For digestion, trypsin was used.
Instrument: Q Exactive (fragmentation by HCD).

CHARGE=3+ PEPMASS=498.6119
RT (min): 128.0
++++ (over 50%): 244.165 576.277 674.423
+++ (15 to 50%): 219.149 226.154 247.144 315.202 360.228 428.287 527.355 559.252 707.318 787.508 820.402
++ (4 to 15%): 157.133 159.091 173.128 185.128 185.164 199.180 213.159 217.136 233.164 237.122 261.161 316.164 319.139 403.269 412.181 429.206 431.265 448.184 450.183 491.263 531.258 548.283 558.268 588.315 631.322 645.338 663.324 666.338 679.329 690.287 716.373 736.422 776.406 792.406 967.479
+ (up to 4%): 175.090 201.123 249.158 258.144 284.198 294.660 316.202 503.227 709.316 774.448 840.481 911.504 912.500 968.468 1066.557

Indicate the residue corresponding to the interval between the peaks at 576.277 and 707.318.
The match is methionine (M): gap 131.041, residue mass 131.040.

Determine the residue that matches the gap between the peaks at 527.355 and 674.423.
The gap comes to 147.068. The residue that fits is phenylalanine (F), residue mass 147.068.

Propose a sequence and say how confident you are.
KEGNFMIFVLAPK (confidence 0.99)

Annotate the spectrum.
internal LA-CO = 157.133, internal LA = 185.128, internal VL-CO = 185.164, internal VL = 213.159, internal FV-CO = 219.149, y2-H2O = 226.154, internal IF-CO = 233.164, y2 = 244.165, internal FV = 247.144, b2 = 258.144, internal IF = 261.161, internal VLA = 284.198, y3 = 315.202, internal GNF = 319.139, internal IFV = 360.228, b4-NH3 = 412.181, y4 = 428.287, b4 = 429.206, internal FVLA = 431.265, internal EGNF = 448.184, internal GNFM = 450.183, y5 = 527.355, a5 = 548.283, b5-H2O = 558.268, b5-NH3 = 559.252, b5 = 576.277, y6 = 674.423, b6-NH3 = 690.287, b6 = 707.318, y7 = 787.508, a7 = 792.406, b7 = 820.402

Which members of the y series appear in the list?
y2, y3, y4, y5, y6 and y7.

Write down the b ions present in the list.
b2, b4, b5, b6 and b7.